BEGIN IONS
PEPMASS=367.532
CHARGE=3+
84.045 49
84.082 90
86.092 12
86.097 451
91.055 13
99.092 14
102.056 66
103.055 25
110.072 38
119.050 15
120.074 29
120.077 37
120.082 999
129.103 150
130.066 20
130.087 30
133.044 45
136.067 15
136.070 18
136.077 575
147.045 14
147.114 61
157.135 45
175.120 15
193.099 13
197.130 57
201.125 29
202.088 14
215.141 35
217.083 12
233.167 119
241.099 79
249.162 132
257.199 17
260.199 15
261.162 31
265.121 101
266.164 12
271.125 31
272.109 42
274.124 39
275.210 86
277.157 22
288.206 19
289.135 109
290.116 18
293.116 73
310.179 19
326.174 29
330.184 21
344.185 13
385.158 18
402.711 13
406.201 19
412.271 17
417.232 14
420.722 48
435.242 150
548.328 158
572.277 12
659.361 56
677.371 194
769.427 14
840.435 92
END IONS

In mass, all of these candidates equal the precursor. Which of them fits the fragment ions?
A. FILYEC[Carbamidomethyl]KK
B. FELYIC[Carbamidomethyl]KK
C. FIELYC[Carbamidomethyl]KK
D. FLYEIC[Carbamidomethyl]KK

(D)
Matched b and y ions stand at 6 for A, 4 for B, 6 for C and 8 for D.

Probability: 99%
Assigned peaks: 120.082 imm(F); 136.077 imm(Y); 86.097 imm(L/I); 677.371 y5; 548.328 y4; 129.103 y1-H2O; 435.242 y3; 249.162 internal LY-CO; 233.167 a2; 289.135 internal C[Carbamidomethyl]K; 265.121 internal YE-CO; 840.435 y6; 84.082 imm(K-NH3); 275.210 y2; 293.116 internal YE; 102.056 imm(E); 147.114 y1; 659.361 y5-H2O; 84.045 imm(E-H2O); 420.722 y6++; 133.044 imm(C(cam)); 274.124 internal IC[Carbamidomethyl]; 261.162 b2; 130.087 y1-NH3; 277.157 internal LY; 330.184 y5-H2O++; 406.201 internal LYE; 257.199 y2-H2O; 417.232 y3-H2O